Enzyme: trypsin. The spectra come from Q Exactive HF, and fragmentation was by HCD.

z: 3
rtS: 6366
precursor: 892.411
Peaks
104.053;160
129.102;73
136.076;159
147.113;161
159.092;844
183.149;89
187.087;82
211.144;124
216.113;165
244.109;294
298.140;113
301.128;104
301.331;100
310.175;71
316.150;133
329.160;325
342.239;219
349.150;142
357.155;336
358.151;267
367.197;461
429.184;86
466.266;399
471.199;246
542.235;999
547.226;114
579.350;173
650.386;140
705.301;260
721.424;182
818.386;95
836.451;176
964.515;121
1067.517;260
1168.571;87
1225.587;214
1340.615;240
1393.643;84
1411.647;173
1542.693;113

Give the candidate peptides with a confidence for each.
(+42.01)-AGWNAYIDSLMADGTCQDAAIVGYK (99%)

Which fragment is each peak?
* 147.113 = y1+
* 310.175 = y2+
* 367.197 = y3+
* 466.266 = y4+
* 579.350 = y5+
* 650.386 = y6+
* 721.424 = y7+
* 836.451 = y8+
* 964.515 = y9+
* 1067.517 = y10+
* 1168.571 = y11+
* 1225.587 = y12+
* 1340.615 = y13+
* 1411.647 = y14+
* 1542.693 = y15+
* 357.155 = b3+
* 471.199 = b4+
* 542.235 = b5+
* 705.301 = b6+
* 818.386 = b7+
* 129.102 = y1-H2O+
* 1393.643 = y14-H2O+
* 329.160 = a3+
* 216.113 = int(GW-CO)
* 244.109 = int(GW)
* 298.140 = int(IDS-H2O)
* 301.128 = int(WN)
* 316.150 = int(IDS)
* 349.150 = int(NAY)
* 358.151 = int(GWN)
* 429.184 = int(GWNA)
* 104.053 = immonium M
* 136.076 = immonium Y
* 159.092 = immonium W

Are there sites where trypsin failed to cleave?
No, none.